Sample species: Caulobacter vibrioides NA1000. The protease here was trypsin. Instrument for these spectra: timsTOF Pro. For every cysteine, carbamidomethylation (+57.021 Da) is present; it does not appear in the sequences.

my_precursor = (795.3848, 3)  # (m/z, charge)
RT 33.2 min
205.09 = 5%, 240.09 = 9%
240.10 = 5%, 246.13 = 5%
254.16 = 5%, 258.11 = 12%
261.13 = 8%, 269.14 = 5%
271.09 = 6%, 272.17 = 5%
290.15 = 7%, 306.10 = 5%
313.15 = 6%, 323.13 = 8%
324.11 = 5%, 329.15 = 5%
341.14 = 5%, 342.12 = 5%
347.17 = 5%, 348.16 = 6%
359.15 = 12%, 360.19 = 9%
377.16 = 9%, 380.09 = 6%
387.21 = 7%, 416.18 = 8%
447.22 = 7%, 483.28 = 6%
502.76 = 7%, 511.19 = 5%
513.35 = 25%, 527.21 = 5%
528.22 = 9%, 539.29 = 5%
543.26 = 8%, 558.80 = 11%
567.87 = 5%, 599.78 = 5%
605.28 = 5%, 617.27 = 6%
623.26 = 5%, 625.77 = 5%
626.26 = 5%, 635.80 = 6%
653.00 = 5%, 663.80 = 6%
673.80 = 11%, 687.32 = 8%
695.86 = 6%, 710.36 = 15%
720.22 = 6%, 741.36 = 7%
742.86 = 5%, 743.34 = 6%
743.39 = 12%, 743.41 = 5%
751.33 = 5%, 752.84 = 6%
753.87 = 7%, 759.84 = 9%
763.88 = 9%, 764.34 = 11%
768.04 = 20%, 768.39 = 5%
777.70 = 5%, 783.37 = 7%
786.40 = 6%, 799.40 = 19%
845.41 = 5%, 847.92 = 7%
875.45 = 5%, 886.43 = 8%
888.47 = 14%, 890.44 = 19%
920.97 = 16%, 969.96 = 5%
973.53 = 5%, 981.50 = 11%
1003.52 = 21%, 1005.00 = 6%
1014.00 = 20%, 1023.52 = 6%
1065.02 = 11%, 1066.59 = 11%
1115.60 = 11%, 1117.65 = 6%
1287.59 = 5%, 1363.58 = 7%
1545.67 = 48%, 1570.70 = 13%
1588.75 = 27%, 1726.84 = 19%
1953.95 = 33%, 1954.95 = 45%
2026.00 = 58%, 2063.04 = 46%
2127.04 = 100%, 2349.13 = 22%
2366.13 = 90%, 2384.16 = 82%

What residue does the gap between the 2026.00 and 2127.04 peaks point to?
It works out to 101.04, which fits threonine (T) (residue mass 101.05).

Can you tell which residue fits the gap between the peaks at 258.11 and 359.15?
A residue mass of 101.05, that of threonine (T), matches the observed gap of 101.04.

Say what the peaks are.
240.10 = b2-H2O; 254.16 = y2-H2O; 258.11 = b2; 272.17 = y2; 341.14 = b3-H2O; 342.12 = b3-NH3; 359.15 = b3; 416.18 = internal-QTAD; 513.35 = y4; 527.21 = b5-H2O; 558.80 = y9++; 625.77 = b12-H2O++; 626.26 = b12-NH3++; 743.41 = y6; 763.88 = y13++; 799.40 = y14++; 890.44 = y7; 1003.52 = y8; 1005.00 = y18-NH3++; 1726.84 = y15; 1954.95 = y17; 2026.00 = y18; 2063.04 = y19-CH4SO; 2127.04 = y19

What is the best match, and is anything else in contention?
{"EQTADLEAHGTDIIM[Oxidation]DDIKPR": "99%"}

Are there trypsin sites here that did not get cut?
It has none.